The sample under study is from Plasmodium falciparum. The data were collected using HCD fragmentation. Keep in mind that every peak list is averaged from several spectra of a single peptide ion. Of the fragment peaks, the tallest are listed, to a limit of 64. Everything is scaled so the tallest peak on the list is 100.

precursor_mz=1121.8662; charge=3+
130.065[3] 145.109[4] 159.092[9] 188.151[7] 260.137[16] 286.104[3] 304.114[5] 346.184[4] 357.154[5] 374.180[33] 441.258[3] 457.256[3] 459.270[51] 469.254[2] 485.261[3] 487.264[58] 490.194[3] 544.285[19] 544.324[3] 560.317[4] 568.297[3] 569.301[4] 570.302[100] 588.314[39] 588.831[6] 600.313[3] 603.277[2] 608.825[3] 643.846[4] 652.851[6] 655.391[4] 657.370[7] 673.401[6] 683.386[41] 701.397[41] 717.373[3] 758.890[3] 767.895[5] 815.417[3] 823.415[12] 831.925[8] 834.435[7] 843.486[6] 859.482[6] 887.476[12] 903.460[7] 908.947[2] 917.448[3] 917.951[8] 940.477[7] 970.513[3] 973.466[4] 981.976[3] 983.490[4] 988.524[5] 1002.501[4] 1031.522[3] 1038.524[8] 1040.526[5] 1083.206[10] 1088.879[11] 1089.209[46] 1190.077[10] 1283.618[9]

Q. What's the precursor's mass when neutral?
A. 3362.577 Da = 3 × (m/z − 1.00728).

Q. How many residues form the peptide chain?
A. The peptide has 25 residues.

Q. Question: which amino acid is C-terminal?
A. E, that is, glutamate.

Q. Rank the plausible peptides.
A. (itraq4)-DNLTLWTSDLQGDQTEEK(itraq4)S(ph)K(itraq4)DEGLE (good)

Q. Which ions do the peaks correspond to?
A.
834.435: y6
260.137: b1
374.180: b2
487.264: b3
588.314: b4
701.397: b5
887.476: b6
988.524: b7
903.460: y7-H3PO4
652.851: y9-H3PO4++
717.373: y10-H3PO4++
767.895: y11-H3PO4++
831.925: y12-H3PO4++
917.951: y14-H3PO4++
981.976: y15-H3PO4++
1038.524: y16-H3PO4++
1190.077: y19-H3PO4++
357.154: b2-NH3
469.254: b3-H2O
570.302: b4-H2O
683.386: b5-H2O
970.513: b7-H2O
346.184: a2
459.270: a3
560.317: a4
673.401: a5
859.482: a6
1089.209: prec-H3PO4+++
286.104: int. TSD-H2O
304.114: int. TSD
490.194: int. WTSD
159.092: immonium W
145.109: cleaved tag

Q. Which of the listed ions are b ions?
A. b1, b2, b3, b4, b5, b6 and b7.